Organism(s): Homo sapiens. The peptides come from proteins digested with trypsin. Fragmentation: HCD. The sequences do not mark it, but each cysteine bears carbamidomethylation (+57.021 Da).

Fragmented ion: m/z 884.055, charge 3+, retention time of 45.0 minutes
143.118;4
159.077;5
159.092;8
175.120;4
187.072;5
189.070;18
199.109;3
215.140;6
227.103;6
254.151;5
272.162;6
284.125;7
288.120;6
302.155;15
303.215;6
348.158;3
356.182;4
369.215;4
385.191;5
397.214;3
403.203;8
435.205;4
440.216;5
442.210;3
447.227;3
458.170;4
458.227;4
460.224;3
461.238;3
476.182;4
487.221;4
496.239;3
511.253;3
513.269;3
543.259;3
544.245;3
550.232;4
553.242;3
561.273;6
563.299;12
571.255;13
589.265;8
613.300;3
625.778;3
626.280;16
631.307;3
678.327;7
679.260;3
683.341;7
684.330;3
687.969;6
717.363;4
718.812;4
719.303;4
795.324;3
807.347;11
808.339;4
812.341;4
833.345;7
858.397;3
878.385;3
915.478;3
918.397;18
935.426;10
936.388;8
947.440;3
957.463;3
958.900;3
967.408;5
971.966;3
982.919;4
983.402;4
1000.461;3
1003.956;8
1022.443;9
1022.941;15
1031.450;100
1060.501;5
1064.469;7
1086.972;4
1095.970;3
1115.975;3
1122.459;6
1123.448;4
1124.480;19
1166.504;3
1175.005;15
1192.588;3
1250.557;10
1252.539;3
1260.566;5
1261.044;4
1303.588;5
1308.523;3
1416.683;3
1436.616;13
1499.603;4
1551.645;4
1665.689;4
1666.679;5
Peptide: MGLTGEPEGLNDGEWEQEDMERK, confident
Mods: none; Precursor neutral mass: 2649.143 Da; Stretches of unproven order: M1-G2, G9-L10, G13-E14, Q17-E18, M20-E21, R22-K23
Matched peaks:
159.077	internal TG
159.092	immonium W
187.072	internal GE
189.070	b2
199.109	internal EP-CO
215.140	internal LT
227.103	internal EP
254.151	internal GLT-H2O
272.162	internal GLT
284.125	internal GEP
288.120	internal TGE
302.155	b3
303.215	y2
385.191	b4-H2O
403.203	b4
442.210	b5-H2O
460.224	b5
511.253	internal PEGLN
561.273	a6
563.299	y4
571.255	b6-H2O
589.265	b6
625.778	y9++
626.280	internal PEGLND
678.327	y5
718.812	y11++
833.345	y13++
878.385	prec-NH3+++
918.397	y15++
935.426	y7
982.919	y16++
1022.443	y17-H2O++
1022.941	y17-NH3++
1031.450	y17++
1064.469	y8
1086.972	y18-H2O++
1095.970	y18++
1115.975	y19-NH3++
1124.480	y19++
1175.005	y20++
1250.557	y9
1436.616	y11
1551.645	y12
1665.689	y13
1666.679	y13 M+1